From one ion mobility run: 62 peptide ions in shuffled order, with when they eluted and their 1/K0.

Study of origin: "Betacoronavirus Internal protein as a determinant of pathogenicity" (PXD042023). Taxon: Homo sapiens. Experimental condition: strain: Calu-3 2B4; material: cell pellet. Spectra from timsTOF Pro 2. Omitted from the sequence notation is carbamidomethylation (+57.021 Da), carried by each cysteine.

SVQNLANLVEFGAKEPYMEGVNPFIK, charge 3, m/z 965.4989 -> 1/K0 1.058, RT 51.3 min
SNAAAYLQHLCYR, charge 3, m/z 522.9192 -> 1/K0 0.824, RT 31.9 min
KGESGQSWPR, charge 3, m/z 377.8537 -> 1/K0 0.671, RT 9.8 min
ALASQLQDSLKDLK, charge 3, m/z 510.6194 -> 1/K0 0.827, RT 37.5 min
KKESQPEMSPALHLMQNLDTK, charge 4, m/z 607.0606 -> 1/K0 0.890, RT 33.6 min
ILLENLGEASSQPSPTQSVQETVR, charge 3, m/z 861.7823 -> 1/K0 0.990, RT 41.0 min
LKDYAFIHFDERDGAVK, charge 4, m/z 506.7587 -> 1/K0 0.811, RT 32.1 min
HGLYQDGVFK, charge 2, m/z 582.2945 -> 1/K0 0.870, RT 23.3 min
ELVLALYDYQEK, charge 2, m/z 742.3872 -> 1/K0 1.063, RT 43.5 min
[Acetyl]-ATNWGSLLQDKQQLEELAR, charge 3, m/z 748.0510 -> 1/K0 0.974, RT 49.4 min
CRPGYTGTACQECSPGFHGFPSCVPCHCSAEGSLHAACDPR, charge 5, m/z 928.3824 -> 1/K0 1.088, RT 30.2 min
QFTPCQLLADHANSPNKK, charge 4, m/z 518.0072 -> 1/K0 0.786, RT 28.6 min
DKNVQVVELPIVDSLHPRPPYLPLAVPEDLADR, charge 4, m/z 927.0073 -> 1/K0 1.081, RT 51.4 min
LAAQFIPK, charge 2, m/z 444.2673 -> 1/K0 0.792, RT 29.0 min
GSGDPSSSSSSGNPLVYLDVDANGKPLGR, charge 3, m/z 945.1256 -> 1/K0 1.146, RT 42.5 min
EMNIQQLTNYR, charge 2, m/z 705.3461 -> 1/K0 0.978, RT 36.6 min
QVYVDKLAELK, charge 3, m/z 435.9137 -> 1/K0 0.763, RT 30.9 min
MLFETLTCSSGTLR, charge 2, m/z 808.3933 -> 1/K0 1.067, RT 42.5 min
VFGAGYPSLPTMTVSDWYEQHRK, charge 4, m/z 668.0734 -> 1/K0 0.919, RT 43.7 min
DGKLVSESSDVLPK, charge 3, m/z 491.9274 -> 1/K0 0.795, RT 27.8 min
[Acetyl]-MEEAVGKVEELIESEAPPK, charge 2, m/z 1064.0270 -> 1/K0 1.232, RT 55.4 min
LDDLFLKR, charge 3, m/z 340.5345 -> 1/K0 0.714, RT 30.2 min
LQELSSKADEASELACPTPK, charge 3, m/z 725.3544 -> 1/K0 0.980, RT 29.2 min
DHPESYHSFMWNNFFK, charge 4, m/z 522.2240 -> 1/K0 0.812, RT 43.0 min
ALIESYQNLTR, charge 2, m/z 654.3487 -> 1/K0 0.947, RT 33.6 min
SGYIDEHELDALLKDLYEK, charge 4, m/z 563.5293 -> 1/K0 0.869, RT 50.3 min
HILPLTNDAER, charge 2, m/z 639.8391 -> 1/K0 0.947, RT 24.5 min
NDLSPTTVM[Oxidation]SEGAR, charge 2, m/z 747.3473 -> 1/K0 0.963, RT 21.8 min
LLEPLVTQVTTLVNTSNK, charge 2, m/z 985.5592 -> 1/K0 1.185, RT 50.1 min
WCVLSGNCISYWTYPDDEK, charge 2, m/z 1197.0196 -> 1/K0 1.275, RT 47.6 min
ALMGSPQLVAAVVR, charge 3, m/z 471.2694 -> 1/K0 0.793, RT 42.8 min
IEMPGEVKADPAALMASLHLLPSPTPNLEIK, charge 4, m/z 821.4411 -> 1/K0 0.939, RT 52.8 min
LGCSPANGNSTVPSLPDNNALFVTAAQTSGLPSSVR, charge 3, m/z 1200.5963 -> 1/K0 1.300, RT 48.5 min
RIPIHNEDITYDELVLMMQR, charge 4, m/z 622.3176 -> 1/K0 0.934, RT 44.6 min
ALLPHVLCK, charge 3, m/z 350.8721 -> 1/K0 0.748, RT 28.8 min
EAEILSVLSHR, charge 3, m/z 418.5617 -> 1/K0 0.751, RT 37.2 min
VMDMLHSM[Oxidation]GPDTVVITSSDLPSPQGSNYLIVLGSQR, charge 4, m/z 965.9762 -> 1/K0 1.105, RT 50.1 min
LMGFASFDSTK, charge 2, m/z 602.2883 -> 1/K0 0.905, RT 38.8 min
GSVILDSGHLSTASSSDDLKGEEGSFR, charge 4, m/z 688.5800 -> 1/K0 0.940, RT 34.0 min
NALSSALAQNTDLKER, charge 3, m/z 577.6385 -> 1/K0 0.859, RT 29.7 min
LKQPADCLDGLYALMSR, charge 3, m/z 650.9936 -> 1/K0 0.881, RT 45.7 min
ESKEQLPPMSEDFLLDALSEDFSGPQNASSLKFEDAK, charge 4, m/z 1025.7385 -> 1/K0 1.142, RT 52.8 min
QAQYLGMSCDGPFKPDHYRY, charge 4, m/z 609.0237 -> 1/K0 0.875, RT 35.2 min
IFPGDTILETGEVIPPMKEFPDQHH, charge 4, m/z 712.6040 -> 1/K0 0.931, RT 47.4 min
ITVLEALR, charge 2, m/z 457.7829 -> 1/K0 0.819, RT 37.7 min
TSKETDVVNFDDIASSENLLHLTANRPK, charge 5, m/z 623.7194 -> 1/K0 0.879, RT 42.6 min
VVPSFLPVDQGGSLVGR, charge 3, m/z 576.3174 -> 1/K0 0.855, RT 45.3 min
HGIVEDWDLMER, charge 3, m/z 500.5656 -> 1/K0 0.807, RT 39.3 min
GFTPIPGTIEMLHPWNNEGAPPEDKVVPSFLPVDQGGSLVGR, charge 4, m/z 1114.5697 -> 1/K0 1.037, RT 52.1 min
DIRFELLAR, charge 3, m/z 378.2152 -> 1/K0 0.742, RT 39.6 min
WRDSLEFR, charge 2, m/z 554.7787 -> 1/K0 0.875, RT 26.8 min
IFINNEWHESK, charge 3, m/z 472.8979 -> 1/K0 0.758, RT 26.6 min
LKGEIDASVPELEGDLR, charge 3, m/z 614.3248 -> 1/K0 0.889, RT 38.5 min
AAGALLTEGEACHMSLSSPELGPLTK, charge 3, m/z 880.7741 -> 1/K0 1.102, RT 42.7 min
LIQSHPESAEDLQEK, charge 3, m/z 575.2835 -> 1/K0 0.821, RT 19.1 min
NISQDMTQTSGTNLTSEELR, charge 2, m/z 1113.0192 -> 1/K0 1.209, RT 34.9 min
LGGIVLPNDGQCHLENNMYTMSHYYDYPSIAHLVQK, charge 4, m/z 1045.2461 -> 1/K0 1.156, RT 46.1 min
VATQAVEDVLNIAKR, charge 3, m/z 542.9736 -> 1/K0 0.834, RT 30.1 min
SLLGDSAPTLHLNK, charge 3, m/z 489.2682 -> 1/K0 0.809, RT 34.7 min
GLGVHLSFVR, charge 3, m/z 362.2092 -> 1/K0 0.738, RT 34.8 min
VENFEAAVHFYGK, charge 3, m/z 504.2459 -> 1/K0 0.808, RT 35.3 min
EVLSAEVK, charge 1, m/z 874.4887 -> 1/K0 1.192, RT 45.8 min